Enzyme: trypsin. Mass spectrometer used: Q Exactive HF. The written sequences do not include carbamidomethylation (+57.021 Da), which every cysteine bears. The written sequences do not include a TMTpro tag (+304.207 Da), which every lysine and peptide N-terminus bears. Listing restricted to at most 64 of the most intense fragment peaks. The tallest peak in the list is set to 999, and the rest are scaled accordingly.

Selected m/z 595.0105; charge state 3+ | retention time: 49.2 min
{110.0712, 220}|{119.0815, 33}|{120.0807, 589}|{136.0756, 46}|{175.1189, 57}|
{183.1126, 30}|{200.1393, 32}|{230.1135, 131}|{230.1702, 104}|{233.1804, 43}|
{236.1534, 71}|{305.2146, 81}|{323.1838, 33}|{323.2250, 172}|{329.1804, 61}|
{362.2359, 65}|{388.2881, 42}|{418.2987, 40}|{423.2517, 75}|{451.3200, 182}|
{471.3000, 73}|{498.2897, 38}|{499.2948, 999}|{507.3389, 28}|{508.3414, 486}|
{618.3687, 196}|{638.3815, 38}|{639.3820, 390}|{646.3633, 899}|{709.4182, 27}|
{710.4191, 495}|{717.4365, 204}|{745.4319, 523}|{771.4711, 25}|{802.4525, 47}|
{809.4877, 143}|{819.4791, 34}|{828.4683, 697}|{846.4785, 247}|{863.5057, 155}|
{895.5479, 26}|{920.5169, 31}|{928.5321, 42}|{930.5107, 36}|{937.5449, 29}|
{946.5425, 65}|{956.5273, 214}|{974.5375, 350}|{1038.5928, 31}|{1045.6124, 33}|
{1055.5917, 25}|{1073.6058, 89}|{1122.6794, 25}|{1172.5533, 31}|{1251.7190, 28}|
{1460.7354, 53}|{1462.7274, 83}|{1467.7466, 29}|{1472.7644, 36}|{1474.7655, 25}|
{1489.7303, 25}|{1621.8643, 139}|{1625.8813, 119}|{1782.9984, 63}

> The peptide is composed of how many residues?
The peptide has 11 residues.

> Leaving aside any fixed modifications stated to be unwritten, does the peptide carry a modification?
No reportable modification.

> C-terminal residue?
Lysine, symbol K.

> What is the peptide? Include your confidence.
{"GHFVTQVAMGK": "near certain"}

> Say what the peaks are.
110.0712 → H immonium
120.0807 → F immonium
230.1135 → int TQ
305.2146 → cleaved tag
329.1804 → int VTQ
362.2359 → b1
451.3200 → y1
471.3000 → a2
499.2948 → b2
508.3414 → y2
618.3687 → a3
639.3820 → y3
646.3633 → b3
710.4191 → y4
717.4365 → a4
745.4319 → b4
809.4877 → y5
828.4683 → b5-H2O
846.4785 → b5
920.5169 → y6-NH3
937.5449 → y6
946.5425 → a6
956.5273 → b6-H2O
974.5375 → b6
1038.5928 → y7
1045.6124 → a7
1055.5917 → b7-H2O
1073.6058 → b7

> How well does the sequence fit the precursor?
The computed m/z is 595.0109; the error is therefore -0.6 ppm.

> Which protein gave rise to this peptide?
RCR-type E3 ubiquitin transferase (Mycbp2, A0A8I6A2N3), residues 796 to 806; number of other genes with the same peptide: 1.

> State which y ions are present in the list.
y1, y2, y3, y4, y5, y6 and y7.

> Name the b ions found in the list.
b1, b2, b3, b4, b5, b6 and b7.